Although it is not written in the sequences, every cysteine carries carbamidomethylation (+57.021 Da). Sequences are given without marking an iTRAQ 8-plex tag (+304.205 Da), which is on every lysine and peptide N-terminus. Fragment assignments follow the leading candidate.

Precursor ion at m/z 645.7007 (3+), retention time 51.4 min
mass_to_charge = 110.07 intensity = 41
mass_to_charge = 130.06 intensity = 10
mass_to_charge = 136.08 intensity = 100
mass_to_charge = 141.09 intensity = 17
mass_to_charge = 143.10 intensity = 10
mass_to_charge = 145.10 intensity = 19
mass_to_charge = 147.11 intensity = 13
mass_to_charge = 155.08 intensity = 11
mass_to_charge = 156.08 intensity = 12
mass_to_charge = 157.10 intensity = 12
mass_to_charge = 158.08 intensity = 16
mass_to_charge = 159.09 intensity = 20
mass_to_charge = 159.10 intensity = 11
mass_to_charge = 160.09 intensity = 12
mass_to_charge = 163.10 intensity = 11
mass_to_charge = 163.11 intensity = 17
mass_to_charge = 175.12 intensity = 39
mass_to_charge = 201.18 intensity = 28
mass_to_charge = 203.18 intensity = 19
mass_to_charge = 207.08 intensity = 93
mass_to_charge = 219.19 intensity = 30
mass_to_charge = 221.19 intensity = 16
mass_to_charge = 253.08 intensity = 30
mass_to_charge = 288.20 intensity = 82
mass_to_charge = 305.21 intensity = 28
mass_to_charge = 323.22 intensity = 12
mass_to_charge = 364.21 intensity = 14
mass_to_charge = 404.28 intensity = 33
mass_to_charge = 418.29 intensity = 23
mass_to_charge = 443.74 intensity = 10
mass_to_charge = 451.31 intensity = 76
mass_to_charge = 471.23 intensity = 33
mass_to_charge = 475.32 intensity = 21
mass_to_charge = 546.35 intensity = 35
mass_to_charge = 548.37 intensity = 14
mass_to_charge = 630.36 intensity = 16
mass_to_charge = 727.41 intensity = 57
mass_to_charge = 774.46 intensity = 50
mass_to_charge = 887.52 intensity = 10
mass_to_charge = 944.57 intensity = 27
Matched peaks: 136.08 is Imm-Y, 155.08 is internal-PG, 157.10 is internal-GV, 175.12 is y1, 288.20 is y2, 364.21 is y7++, 404.28 is b1, 475.32 is b2, 546.35 is b3, 630.36 is y6, 727.41 is y7, 774.46 is b5, 944.57 is b7
Suggested sequence: VAALDLGYTPGVADIR
Assignment confidence: firm
PTMs: only the fixed ones; Formula: C80[13C]7H143N22[15N]O26; Precursor mass error: +1.2 ppm; Explained intensity: 44%; Bonds covered: 9 of 15; Source protein: NADH-ubiquinone oxidoreductase 75 kDa subunit, mitochondrial (C7M84_016367, A0A423SNE0); Residues: 404-419; Organism: Penaeus vannamei; Observed mass: 1934.080 Da; Specificity: one end was not made by the enzyme

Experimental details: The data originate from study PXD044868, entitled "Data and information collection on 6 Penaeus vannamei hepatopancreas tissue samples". The sample was obtained from Penaeus vannamei. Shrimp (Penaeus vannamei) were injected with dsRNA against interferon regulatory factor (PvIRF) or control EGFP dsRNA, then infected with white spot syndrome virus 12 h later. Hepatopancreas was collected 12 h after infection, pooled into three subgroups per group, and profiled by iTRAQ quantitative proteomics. Conditions of this sample: material: hepatopancreas; treatment: white spot syndrome virus infection; time: 12 h post infection. Protease used: trypsin. Instrument | Q Exactive HF.